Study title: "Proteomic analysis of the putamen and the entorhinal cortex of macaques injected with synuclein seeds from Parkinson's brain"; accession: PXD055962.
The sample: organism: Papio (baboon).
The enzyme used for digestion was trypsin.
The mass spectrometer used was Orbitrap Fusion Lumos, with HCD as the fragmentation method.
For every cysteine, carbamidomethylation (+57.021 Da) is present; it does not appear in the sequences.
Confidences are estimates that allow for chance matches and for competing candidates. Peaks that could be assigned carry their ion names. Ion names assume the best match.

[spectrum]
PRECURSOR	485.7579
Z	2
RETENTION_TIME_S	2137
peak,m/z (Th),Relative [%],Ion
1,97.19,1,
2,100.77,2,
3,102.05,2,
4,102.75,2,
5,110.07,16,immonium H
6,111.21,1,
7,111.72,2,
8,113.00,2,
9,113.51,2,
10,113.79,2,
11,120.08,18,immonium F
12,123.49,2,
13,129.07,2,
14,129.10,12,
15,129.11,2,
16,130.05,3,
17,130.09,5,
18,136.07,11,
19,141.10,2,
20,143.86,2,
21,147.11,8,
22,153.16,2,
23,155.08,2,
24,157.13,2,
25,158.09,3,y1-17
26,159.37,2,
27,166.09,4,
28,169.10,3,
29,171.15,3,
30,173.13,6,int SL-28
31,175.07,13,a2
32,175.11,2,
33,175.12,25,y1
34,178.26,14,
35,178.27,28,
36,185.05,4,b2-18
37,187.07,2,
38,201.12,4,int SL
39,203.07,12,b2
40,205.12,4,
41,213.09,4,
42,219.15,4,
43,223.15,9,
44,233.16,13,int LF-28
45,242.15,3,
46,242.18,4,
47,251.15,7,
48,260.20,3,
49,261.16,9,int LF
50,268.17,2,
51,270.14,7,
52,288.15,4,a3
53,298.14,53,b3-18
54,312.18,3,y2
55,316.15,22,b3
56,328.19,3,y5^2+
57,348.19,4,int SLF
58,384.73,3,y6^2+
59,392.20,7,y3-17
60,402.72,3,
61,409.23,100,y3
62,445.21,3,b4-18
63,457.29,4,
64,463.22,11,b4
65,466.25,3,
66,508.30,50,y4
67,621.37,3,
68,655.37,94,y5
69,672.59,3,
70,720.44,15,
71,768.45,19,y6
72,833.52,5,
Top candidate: DSLFVPHR - very strong, 99%
Formula: C44H67N13O12; Theoretical neutral mass: 969.5032 Da; Intensity explained: 70%; Precursor neutral mass: 969.501 Da; Order not shown by the fragments: D1-S2